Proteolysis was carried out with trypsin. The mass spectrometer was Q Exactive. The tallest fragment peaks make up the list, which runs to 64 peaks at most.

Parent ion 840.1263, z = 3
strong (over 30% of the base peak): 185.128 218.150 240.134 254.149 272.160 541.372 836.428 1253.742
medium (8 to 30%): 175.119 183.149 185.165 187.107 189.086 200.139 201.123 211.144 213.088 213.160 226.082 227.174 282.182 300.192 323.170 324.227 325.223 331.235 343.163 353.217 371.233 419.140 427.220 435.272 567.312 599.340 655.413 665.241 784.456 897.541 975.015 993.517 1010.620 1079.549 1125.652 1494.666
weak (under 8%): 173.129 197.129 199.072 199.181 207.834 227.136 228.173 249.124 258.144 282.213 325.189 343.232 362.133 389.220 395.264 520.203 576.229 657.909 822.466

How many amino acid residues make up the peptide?
23 residues in total.

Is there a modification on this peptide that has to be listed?
No, there is none to report.

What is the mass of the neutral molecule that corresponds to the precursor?
By the relation M = (m/z − 1.00728) × 3, M is 2517.357 Da.

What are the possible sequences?
LASVLSTDDYTVKDLLENPLLAK (99%)

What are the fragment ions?
| m/z | ion |
|---|---|
| 183.15 | int. PL-CO |
| 185.13 | b2 |
| 185.17 | int. VL-CO |
| 187.11 | int. SV |
| 189.09 | int. ST |
| 199.18 | int. LL-CO |
| 200.14 | y2-H2O |
| 201.12 | y2-NH3 |
| 211.14 | int. PL |
| 213.16 | int. VL |
| 218.15 | y2 |
| 227.17 | int. LL |
| 228.17 | int. VK |
| 240.13 | int. ASV-H2O |
| 254.15 | b3-H2O |
| 258.14 | int. ASV |
| 272.16 | b3 |
| 282.18 | int. SVL-H2O |
| 300.19 | int. SVL |
| 324.23 | int. PLL |
| 325.19 | int. NPL |
| 331.24 | y3 |
| 353.22 | b4-H2O |
| 395.26 | int. PLLA |
| 419.14 | int. STDD |
| 541.37 | y5 |
| 655.41 | y6 |
| 784.46 | y7 |
| 897.54 | y8 |
| 1010.62 | y9 |
| 1125.65 | y10 |
| 1253.74 | y11 |

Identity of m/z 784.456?
For m/z 784.456, the assignment is y7: the last 7 residues (ENPLLAK), charge 1+.

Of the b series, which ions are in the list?
b2 and b3.

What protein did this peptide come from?
Iron-containing alcohol dehydrogenase family protein (BG04_2542, A0A0B6AHW1), residues 106 to 128.